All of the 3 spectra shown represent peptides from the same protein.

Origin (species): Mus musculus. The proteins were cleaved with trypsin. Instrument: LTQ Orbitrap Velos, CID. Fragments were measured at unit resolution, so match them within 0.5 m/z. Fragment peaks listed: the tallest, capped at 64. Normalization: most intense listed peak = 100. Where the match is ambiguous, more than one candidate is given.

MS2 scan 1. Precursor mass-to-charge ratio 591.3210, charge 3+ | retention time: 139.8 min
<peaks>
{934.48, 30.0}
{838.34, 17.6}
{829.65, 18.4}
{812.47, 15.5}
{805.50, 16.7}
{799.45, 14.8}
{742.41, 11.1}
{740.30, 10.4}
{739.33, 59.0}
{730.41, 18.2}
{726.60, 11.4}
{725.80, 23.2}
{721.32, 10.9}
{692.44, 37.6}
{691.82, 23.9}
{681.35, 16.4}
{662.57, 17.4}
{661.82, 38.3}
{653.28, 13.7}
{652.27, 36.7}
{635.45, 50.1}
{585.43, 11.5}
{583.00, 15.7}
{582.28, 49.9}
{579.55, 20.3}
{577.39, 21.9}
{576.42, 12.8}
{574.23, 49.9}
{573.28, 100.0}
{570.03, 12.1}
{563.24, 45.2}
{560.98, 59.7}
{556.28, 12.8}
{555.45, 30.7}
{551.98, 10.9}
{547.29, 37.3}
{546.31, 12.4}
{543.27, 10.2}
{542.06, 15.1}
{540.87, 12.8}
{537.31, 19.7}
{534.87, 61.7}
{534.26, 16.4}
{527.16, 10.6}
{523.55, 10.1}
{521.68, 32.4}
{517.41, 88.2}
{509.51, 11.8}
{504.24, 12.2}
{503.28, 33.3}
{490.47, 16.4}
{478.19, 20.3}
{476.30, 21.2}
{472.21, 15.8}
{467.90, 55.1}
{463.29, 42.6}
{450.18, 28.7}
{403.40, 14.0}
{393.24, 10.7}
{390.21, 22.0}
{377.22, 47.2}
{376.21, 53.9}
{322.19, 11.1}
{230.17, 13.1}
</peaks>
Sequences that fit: {"(tmt)-YSLVLEVSDSGAFR": 0.99}
Ions assigned: y2 +FR (322.19); y4 +GA (450.18); y5 +S (537.31); y6 +D (652.27); y7 +S (739.33); y8 +V (838.34); y10++ +LE (540.87); b4 (692.44); b5 +L (805.50); b6 +E (934.48); b7++ +V (517.41); b8++ +S (560.98); b10++ +DS (661.82); b12++ +GA (725.80); b13++ +F (799.45); b8-H2O++ (551.98); y3 or b1 (393.24); b11-H2O++ or y13-H2O++ (681.35); precursor-H2O+++ (585.43); y6 iso1 (653.28); y7 iso1 (740.30)

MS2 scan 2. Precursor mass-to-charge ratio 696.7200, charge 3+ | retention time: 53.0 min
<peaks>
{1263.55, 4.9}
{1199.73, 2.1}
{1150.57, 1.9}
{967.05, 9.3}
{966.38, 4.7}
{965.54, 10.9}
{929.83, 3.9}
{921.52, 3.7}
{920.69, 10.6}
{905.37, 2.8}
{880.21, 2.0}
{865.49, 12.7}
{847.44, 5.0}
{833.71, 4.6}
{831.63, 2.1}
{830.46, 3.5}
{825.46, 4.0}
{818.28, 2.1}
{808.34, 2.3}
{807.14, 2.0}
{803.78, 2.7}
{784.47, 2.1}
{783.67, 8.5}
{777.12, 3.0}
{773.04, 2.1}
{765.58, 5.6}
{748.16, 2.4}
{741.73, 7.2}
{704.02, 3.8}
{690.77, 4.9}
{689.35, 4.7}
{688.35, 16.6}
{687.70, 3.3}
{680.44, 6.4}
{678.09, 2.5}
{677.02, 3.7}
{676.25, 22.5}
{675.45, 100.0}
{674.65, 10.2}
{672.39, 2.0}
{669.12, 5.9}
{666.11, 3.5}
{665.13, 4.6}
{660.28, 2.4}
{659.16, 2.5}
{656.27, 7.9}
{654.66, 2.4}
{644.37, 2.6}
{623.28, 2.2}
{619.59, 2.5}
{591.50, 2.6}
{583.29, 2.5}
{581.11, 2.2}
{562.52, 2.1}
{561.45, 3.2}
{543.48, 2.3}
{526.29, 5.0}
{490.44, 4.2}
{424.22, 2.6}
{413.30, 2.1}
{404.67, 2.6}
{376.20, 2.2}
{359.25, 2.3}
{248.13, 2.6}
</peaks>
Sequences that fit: {"(tmt)-EPPFM(ox)FGVLHPNTK(tmt)": 0.99}
Ions assigned: y1 +K(tmt) (376.20); y3 +NT (591.50); y4 +P (688.35); y5 +H (825.46); y13++ (865.49); b5 (847.44); b7++ +FG (526.29); b8 +V (1150.57); b9 +L (1263.55); y6-H2O (920.69); y4 iso1 (689.35)

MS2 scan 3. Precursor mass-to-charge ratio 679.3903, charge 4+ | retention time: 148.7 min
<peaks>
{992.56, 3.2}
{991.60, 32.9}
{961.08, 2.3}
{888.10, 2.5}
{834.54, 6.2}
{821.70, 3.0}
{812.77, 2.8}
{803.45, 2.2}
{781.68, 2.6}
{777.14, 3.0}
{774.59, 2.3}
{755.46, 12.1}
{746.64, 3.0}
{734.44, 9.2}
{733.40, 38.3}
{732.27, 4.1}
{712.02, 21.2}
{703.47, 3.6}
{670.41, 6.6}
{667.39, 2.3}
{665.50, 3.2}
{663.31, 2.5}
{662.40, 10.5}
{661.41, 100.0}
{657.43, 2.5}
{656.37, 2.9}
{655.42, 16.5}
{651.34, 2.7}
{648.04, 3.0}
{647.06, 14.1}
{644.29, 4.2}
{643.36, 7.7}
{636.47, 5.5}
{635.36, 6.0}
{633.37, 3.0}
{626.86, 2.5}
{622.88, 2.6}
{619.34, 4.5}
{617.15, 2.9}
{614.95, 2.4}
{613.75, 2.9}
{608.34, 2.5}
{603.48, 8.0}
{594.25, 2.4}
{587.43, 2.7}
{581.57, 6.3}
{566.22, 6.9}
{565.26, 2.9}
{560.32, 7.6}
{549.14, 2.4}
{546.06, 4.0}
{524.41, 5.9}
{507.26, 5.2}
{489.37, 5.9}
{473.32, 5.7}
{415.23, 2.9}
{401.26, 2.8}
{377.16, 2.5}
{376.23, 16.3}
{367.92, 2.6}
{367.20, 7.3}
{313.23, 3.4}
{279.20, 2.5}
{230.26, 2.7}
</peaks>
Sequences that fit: {"(tmt)-ANPGFSMLDFLSDK(tmt)PFIK(tmt)": 0.99}
Ions assigned: y1 +K(tmt) (376.23); y2 +I (489.37); y4 +PF (733.40); y6++ +DK(tmt) (603.48); y7++ +S (647.06); y9++ +FL (777.14); y10++ +D (834.54); b2 +(tmt)-AN (415.23); b6 (803.45); b10++ (655.42); b11++ +L (712.02); b12++ +S (755.46); b14++ +DK(tmt) (991.60); y1 iso1 (377.16); y4 iso1 (734.44)

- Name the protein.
  Adipocyte plasma membrane-associated protein (Apmap, Q9D7N9).

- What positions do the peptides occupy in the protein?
  EPPFMFGVLHPNTK (73-86), ANPGFSMLDFLSDKPFIK (324-341), YSLVLEVSDSGAFR (360-373).

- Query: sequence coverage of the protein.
  Coverage = 46/415 residues = 11%.